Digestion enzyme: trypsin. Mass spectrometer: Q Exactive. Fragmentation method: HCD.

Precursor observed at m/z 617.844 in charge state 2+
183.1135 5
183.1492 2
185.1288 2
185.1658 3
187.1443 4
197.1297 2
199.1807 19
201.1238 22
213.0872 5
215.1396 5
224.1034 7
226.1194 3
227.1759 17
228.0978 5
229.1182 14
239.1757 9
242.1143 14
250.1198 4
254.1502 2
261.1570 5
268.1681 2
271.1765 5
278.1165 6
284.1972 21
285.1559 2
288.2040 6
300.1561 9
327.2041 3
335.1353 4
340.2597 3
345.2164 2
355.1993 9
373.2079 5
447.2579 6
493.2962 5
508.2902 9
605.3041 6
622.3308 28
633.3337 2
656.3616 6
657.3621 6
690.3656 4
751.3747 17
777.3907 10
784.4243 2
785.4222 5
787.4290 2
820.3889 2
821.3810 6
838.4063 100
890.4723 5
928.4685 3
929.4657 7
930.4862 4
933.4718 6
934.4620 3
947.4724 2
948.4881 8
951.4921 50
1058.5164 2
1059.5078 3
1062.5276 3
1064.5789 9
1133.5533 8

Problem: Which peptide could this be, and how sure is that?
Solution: GLLLSENGYLR
How sure: very high, 99%
Runners-up: none found

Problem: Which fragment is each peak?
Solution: 183.11 (int LS-H2O) | 199.18 (int LL-CO) | 201.12 (int LS) | 227.18 (int LL) | 271.18 (y2-NH3) | 284.20 (b3) | 288.20 (y2) | 335.14 (int NGY) | 340.26 (int LLL) | 508.29 (y4) | 605.30 (y5-NH3) | 622.33 (y5) | 751.37 (y6) | 784.42 (b8) | 820.39 (y7-H2O) | 821.38 (y7-NH3) | 838.41 (y7) | 929.47 (b9-H2O) | 933.47 (y8-H2O) | 934.46 (y8-NH3) | 951.49 (y8) | 1064.58 (y9)